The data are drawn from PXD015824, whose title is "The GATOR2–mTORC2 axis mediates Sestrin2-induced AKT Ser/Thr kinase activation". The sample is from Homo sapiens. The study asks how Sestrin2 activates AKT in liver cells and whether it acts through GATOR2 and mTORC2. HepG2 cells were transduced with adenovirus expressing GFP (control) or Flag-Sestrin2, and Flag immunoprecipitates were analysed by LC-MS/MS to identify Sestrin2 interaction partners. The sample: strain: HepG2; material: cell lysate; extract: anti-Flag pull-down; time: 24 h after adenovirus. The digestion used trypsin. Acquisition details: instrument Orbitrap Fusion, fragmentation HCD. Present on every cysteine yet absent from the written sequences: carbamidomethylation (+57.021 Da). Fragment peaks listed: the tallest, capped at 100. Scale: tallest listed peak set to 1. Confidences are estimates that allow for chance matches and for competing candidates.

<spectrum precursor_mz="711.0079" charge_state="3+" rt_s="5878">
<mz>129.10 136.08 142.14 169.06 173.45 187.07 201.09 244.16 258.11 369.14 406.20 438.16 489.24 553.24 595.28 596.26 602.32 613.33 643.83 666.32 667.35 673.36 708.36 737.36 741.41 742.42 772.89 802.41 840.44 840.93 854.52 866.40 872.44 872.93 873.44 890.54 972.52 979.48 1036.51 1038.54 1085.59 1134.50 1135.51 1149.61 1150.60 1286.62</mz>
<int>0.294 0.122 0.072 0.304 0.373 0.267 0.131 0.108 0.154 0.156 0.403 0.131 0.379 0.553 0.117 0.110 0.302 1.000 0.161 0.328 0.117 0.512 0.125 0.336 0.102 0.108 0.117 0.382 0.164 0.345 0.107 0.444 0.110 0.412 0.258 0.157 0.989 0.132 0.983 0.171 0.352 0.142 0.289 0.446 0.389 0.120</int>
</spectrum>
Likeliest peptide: EGAESLEQ(+0.98)HLGLEALM(+15.99)SSGR - possible, 60%; or EGAESLEQHLGLEALM(+15.99)SSGR via the M+1 peak - unlikely, 25%
A deamidated peptide is hard to tell from a heavier isotope of the unmodified one.
Taxon: Homo sapiens
Annotated peaks (first sequence): 169.06 = b2-18, 187.07 = b2, 201.09 = internal-AE, 258.11 = b3, 369.14 = b4-18, 406.20 = y4, 489.24 = y5-64, 553.24 = y5, 602.32 = y6-64, 643.83 = y12(2+), 666.32 = y6, 673.36 = y7-64, 708.36 = y13(2+), 737.36 = y7, 772.89 = y14(2+), 802.41 = y8-64, 840.93 = y16-64(2+), 866.40 = y8, 872.93 = y16(2+), 979.48 = y9, 1036.51 = y10, 1085.59 = y11-64, 1134.50 = b11-18, 1135.51 = b11-17, 1149.61 = y11